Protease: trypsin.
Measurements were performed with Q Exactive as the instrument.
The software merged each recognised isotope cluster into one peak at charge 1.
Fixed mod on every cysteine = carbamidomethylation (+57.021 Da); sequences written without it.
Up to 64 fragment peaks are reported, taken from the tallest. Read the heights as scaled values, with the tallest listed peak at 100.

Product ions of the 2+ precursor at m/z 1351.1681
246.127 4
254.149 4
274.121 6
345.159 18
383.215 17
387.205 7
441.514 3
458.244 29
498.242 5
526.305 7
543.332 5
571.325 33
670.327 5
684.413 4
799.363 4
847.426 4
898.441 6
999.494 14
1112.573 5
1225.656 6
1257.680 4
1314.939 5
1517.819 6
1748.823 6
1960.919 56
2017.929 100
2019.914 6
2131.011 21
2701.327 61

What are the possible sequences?
ALCLLLGPDFCTDIITVETADHAR 0.99

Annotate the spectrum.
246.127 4 internal LC-28
254.149 4 ?
274.121 6 internal LC
345.159 18 b3
383.215 17 y3
387.205 7 internal LCL
441.514 3 ?
458.244 29 b4
498.242 5 y4
526.305 7 ?
543.332 5 a5
571.325 33 b5
670.327 5 y6
684.413 4 b6
799.363 4 y7
847.426 4 ?
898.441 6 y8
999.494 14 y9
1112.573 5 y10
1225.656 6 y11
1257.680 4 ?
1314.939 5 ?
1517.819 6 ?
1748.823 6 y15
1960.919 56 y17
2017.929 100 y18
2019.914 6 ?
2131.011 21 y19
2701.327 61 precursor

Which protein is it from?
Major vault protein (NEMVEDRAFT_v1g190506, A7SJL4), residues 518 to 541 (other genes whose proteins hold it: 1).

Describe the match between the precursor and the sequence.
Calculated m/z 1351.1698 implies an error of -1.3 ppm.

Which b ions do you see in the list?
b3, b4, b5 and b6.

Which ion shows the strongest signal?
The peak at m/z 2017.929 is y18: the last 18 residues (GPDFCTDIITVETADHAR), charge 1+.